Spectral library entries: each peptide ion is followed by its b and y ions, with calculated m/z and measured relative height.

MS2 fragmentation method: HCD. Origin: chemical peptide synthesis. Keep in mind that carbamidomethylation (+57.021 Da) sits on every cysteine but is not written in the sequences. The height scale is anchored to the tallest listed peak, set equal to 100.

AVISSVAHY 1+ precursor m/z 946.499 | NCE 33
171.113(9) = b2
284.197(15) = b3
319.140(100) = y2
371.229(9) = b4
390.177(58) = y3
458.261(10) = b5
489.246(11) = y4
557.329(7) = b6
576.278(11) = y5
628.366(10) = b7
663.310(13) = y6
765.425(18) = b8
776.394(9) = y7

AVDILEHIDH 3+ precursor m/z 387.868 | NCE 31
156.077(100) = y1
171.113(50) = b2
261.127(33) = y4(2+)
271.104(75) = y2
286.140(9) = b3
325.648(11) = y5(2+)
382.190(74) = y6(2+)
384.188(61) = y3
438.732(17) = y7(2+)
446.250(2) = b8(2+)
496.246(35) = y8(2+)
521.247(81) = y4
545.780(3) = y9(2+)
650.289(65) = y5
763.373(89) = y6
876.457(5) = y7
991.484(5) = y8

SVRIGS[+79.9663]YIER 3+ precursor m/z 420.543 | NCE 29
175.119(30) = y1
187.108(8) = b2
209.126(7) = y3(2+)
304.162(100) = y2
343.209(10) = b3
417.246(70) = y3
456.293(4) = b4
513.314(6) = b5
537.261(6) = y8(2+)
580.309(4) = y4

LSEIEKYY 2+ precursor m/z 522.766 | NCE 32
182.081(94) = y1
201.123(72) = b2
330.166(55) = b3
345.145(43) = y2
358.187(7) = y5(2+)
432.229(4) = b7(2+)
443.250(7) = b4
473.239(100) = y3
572.293(9) = b5
602.282(72) = y4
715.366(59) = y5
844.409(46) = y6
863.451(16) = b7
931.441(92) = y7

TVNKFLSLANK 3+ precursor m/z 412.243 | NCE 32
147.113(58) = y1
201.123(72) = b2
261.156(92) = y2
315.166(20) = b3
332.193(100) = y3
443.261(17) = b4
445.277(30) = y4
460.782(9) = y8(2+)
517.803(12) = y9(2+)
532.309(85) = y5
590.330(39) = b5
645.393(49) = y6
703.414(8) = b6
792.461(80) = y7

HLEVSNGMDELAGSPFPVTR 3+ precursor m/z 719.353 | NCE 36
175.119(17) = y1
251.150(21) = b2
276.167(6) = y2
358.708(4) = y6(2+)
369.182(7) = b7(2+)
380.193(12) = b3
472.288(39) = y4
479.261(23) = b4
492.216(3) = b9(2+)
566.293(6) = b5
619.356(8) = y5
680.336(10) = b6
716.409(71) = y6
737.358(34) = b7
803.441(19) = y7
860.462(100) = y8
868.398(20) = b8
931.500(60) = y9
983.425(33) = b9
1044.584(8) = y10
1112.468(59) = b10

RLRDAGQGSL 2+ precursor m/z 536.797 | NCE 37
132.102(100) = y1
219.134(87) = y2
270.192(20) = b2
276.155(13) = y3
306.682(17) = b5(2+)
335.193(43) = b6(2+)
399.222(60) = b7(2+)
404.214(7) = y4
426.294(20) = b3
427.733(67) = b8(2+)
471.249(73) = b9(2+)
532.273(37) = y6
541.320(63) = b4
612.358(7) = b5
669.379(47) = b6
803.401(30) = y8
854.459(13) = b8
916.485(40) = y9

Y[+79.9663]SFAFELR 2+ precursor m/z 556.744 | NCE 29
175.119(13) = y1
288.203(32) = y2
331.069(21) = b2
391.713(3) = y6(2+)
417.246(36) = y3
478.137(10) = b3
549.174(6) = b4
564.314(89) = y4
635.351(100) = y5
782.420(70) = y6
869.452(24) = y7

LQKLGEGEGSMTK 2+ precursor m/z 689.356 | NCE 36
147.113(32) = y1
242.150(51) = b2
248.160(29) = y2
370.245(9) = b3
379.201(16) = y3
466.233(7) = y4
483.329(17) = b4
523.254(25) = y5
568.784(33) = y11(2+)
652.297(15) = y6
709.319(32) = y7
895.383(100) = y9
1008.467(76) = y10
1136.562(40) = y11

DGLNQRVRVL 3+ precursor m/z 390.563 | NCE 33
132.102(4) = y1
173.056(6) = b2
231.170(2) = y2
321.724(2) = y5(2+)
385.753(12) = y6(2+)
387.271(2) = y3
442.775(100) = y7(2+)
486.340(4) = y4
499.317(40) = y8(2+)
527.828(82) = y9(2+)

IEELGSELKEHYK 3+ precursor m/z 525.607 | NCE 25
147.113(1) = y1
243.134(29) = b2
310.176(2) = y2
372.177(5) = b3
409.232(3) = y6(2+)
447.235(1) = y3
517.269(1) = y8(2+)
545.780(15) = y9(2+)
576.278(1) = y4
602.322(18) = y10(2+)
666.843(100) = y11(2+)
704.373(1) = y5
731.365(67) = y12(2+)
1090.553(1) = y9

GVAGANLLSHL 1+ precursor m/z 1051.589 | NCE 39
157.097(15) = b2
228.134(32) = b3
269.161(100) = y2
285.156(18) = b4
356.193(80) = y3
469.277(19) = y4
470.236(9) = b6
582.361(6) = y5
583.320(15) = b7

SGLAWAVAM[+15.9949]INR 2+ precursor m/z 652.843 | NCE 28
175.119(6) = y1
258.145(62) = b3
289.162(7) = y2
329.182(41) = b4
402.246(8) = y3
488.755(12) = y8(2+)
515.261(17) = b5
524.274(2) = y9(2+)
549.281(14) = y4
586.298(20) = b6
620.318(55) = y5
685.367(7) = b7
719.387(61) = y6
790.424(100) = y7
976.503(59) = y8
1047.540(20) = y9

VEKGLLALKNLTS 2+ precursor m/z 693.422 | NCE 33
106.050(8) = y1
207.098(65) = y2
229.118(64) = b2
320.182(5) = y3
356.224(27) = b7(2+)
357.213(17) = b3
414.235(50) = b4
434.225(7) = y4
476.813(9) = b9(2+)
527.319(56) = b5
533.835(38) = b10(2+)
562.320(66) = y5
579.366(100) = y11(2+)
590.377(31) = b11(2+)
640.403(43) = b6
640.900(16) = b12(2+)
643.888(16) = y12(2+)
675.404(48) = y6
711.440(45) = b7
746.441(58) = y7
824.524(45) = b8
859.525(44) = y8
952.619(21) = b9
972.609(9) = y9
1029.630(43) = y10
1066.662(11) = b10
1157.725(19) = y11
1179.746(13) = b11